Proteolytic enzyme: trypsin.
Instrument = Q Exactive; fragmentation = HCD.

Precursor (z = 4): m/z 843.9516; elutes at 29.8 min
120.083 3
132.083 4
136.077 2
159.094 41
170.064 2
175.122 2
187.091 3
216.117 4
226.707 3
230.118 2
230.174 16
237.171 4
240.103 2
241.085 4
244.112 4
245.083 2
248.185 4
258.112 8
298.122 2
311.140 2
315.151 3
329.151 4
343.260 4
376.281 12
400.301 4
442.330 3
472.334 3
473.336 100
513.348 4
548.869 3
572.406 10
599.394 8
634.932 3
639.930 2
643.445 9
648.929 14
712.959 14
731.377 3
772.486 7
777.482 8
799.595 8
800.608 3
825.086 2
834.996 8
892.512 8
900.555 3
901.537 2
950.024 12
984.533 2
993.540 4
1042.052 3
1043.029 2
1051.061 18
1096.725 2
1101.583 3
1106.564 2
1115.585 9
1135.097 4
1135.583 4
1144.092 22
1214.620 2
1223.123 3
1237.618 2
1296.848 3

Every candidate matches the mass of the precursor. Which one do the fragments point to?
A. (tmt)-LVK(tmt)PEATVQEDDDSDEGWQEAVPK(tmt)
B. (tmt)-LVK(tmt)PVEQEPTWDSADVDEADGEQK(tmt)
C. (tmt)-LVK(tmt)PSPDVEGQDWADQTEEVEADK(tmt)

A, (tmt)-LVK(tmt)PEATVQEDDDSDEGWQEAVPK(tmt).

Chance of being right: 0.99
Fragment ions: 473.336 (y2), 159.094 (Imm-W), 1144.092 (b17^2), 1051.061 (b15^2), 230.174 (whole tag), 648.929 (b8^2), 712.959 (b9^2), 376.281 (y1), 950.024 (b13^2), 572.406 (y3), 1115.585 (b16^2), 643.445 (y4), 777.482 (b10^2), 258.112 (int(QE)), 799.595 (b3), 599.394 (b7^2), 834.996 (b11^2), 892.512 (b12^2), 772.486 (y5), 513.348 (b5^2), 244.112 (int(GW)), 993.540 (b14^2), 1135.583 (b17-NH3^2), 237.171 (y2^2), 216.117 (int(GW-CO)), 329.151 (int(QEA)), 400.301 (b3^2), 343.260 (b1), 1042.052 (b15-H2O^2), 548.869 (b6^2), 800.608 (b3 iso1), 1296.848 (b8), 442.330 (b2), 315.151 (int(WQ)), 900.555 (y6), 639.930 (b8-H2O^2), 311.140 (int(QEA-H2O)), 240.103 (int(QE-H2O)), 230.118 (int(QE-CO)), 1106.564 (b16-H2O^2), 1096.725 (b6), 984.533 (b14-H2O^2), 245.083 (int(ED))